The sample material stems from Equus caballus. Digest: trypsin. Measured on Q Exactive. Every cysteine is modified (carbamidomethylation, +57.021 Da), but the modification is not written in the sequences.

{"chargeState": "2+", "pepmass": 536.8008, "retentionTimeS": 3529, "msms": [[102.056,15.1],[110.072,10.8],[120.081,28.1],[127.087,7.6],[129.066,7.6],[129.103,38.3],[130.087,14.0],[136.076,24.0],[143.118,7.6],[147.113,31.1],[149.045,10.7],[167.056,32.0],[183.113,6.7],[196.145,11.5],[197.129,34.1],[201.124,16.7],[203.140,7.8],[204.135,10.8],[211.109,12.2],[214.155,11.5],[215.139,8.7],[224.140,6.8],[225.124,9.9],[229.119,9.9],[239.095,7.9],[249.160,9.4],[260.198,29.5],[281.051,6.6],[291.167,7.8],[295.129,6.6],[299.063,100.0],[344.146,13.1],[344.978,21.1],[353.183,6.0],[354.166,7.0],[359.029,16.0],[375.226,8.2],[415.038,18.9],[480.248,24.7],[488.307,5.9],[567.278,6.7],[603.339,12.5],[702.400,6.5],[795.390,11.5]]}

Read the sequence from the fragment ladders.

Precursor m/z 536.8008 at 2+ works out to 1071.587 Da neutral mass.

Beginning at water plus a proton (19.018), read the y ions from the C-terminus:
y1 147.113: +128.095 = K
y2 260.198: +113.085 = L/I
y3 375.226: +115.028 = D
y4 488.307: +113.081 = L/I
y5 603.339: +115.032 = D
y6 702.400: +99.061 = V
The last y ion falls 370.19 short of MH+, which corresponds to an open gap

Result: [370.19 Da]VDLDLK, incomplete where a mass is shown. Leu and Ile weigh the same, so both are written L.

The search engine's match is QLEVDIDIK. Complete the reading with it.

370.19: QLE, 370.185 by calculation
Peptide mass: 1071.581 Da (calculated).

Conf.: confident
Peaks accounted for:
102.06 → imm(E)
129.10 → y1-H2O
130.09 → y1-NH3
147.11 → y1
214.16 → a2
224.14 → b2-H2O
225.12 → b2-NH3
260.20 → y2
344.15 → int. EVD
353.18 → b3-H2O
354.17 → b3-NH3
375.23 → y3
488.31 → y4
567.28 → b5-H2O
603.34 → y5
702.40 → y6
795.39 → b7-H2O